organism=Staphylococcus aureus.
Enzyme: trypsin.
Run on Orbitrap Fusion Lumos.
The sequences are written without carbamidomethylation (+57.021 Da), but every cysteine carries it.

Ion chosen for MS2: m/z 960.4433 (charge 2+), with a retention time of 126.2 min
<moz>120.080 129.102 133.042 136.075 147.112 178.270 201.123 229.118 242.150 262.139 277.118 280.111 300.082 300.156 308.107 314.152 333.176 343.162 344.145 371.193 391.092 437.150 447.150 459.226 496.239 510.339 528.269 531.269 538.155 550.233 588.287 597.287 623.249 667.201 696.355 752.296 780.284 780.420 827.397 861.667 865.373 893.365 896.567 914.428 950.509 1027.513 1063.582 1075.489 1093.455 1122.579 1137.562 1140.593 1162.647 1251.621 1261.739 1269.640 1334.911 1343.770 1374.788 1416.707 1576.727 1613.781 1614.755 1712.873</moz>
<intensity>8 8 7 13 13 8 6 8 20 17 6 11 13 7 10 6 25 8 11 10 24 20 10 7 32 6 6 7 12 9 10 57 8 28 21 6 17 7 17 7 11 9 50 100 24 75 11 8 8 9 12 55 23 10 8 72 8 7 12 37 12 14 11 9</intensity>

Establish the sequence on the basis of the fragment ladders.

The neutral mass of the precursor (m/z 960.4433, 2+) is 1918.872 Da.

The y ladder begins at 19.018 (water plus a proton) and is read from the C-terminus:
y1 147.112: +128.094 = K
y2 262.139: +115.027 = D
y3 333.176: +71.037 = A
y4 496.239: +163.063 = Y
y5 597.287: +101.048 = T
y6 696.355: +99.068 = V
y7 827.397: +131.042 = M
y8 914.428: +87.031 = S
y9 1027.513: +113.085 = L/I
y10 1140.593: +113.080 = L/I
y11 1269.640: +129.047 = E
y12 1416.707: +147.067 = F
y13 1576.727: +160.020 = C(+57.02)
From the last y ion up to MH+: 343.15 = a stretch of undetermined residues

b ladder from the N-terminus, baseline proton = 1.007:
b2 229.118: +228.111 = a gap that fits D + L/I, or E + V, or M + P (order open)
b3 344.145: +115.027 = D
b(n) 780.284: +436.139 = a stretch of undetermined residues
b(n) 893.365: +113.081 = L/I

The steps fix <228.111>DCFELLSMVTYADK, where a mass stands for residues that they leave open. Any L could be I.

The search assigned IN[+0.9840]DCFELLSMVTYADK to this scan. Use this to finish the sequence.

The gap of 228.111 is IN[+0.9840], calculated 228.111.
Calculated mass 1918.869 Da; observed 1918.872 Da.

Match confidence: firm, 98%
Annotated peaks:
120.080  imm F
129.102  y1-H2O+
133.042  imm C(cam)
136.075  imm Y
147.112  y1+
201.123  a2+
229.118  b2+
262.139  y2+
277.118  FE internal
280.111  CF-CO internal
308.107  CF internal
333.176  y3+
344.145  b3+
391.092  N[+0.9840]DC internal
437.150  CFE internal
496.239  y4+
538.155  N[+0.9840]DCF internal
550.233  CFEL internal
597.287  y5+
696.355  y6+
752.296  a6+
780.284  b6+
827.397  y7+
865.373  a7+
893.365  b7+
914.428  y8+
1027.513  y9+
1122.579  y10-H2O+
1140.593  y10+
1251.621  y11-H2O+
1269.640  y11+
1416.707  y12+
1576.727  y13+